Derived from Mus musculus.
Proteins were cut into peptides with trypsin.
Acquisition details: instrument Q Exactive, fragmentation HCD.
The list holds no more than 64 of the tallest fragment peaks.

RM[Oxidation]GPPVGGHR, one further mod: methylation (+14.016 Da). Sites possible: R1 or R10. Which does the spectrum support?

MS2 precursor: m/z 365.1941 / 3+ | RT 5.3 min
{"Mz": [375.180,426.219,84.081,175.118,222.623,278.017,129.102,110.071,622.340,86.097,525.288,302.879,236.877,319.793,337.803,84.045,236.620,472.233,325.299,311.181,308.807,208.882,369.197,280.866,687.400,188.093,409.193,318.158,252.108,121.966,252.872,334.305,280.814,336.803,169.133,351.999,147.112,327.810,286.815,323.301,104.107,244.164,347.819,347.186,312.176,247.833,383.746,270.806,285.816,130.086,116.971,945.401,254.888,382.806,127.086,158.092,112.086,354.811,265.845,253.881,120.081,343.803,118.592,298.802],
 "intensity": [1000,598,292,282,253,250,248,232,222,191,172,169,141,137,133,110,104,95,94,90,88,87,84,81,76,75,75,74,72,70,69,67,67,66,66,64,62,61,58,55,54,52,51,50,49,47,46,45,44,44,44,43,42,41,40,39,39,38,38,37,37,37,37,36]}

The modification is placed on R1, which gives R[Methyl]M[Oxidation]GPPVGGHR. On the basis of y1 at 175.118, b3 at 375.180 and y4 at 426.219, the site that fits is R1, not R10.

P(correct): 0.90
Fragment matches:
- imm H, 110.071
- imm R-NH3, 112.086
- y1-NH3, 158.092
- y1, 175.118
- b3^2+, 188.093
- b4^2+, 236.620
- int. GGH, 252.108
- b3-CH4SO, 311.181
- y2, 312.176
- b2, 318.158
- a3, 347.186
- y3, 369.197
- b3, 375.180
- y4-NH3, 409.193
- y4, 426.219
- b4, 472.233
- y5, 525.288
- y6, 622.340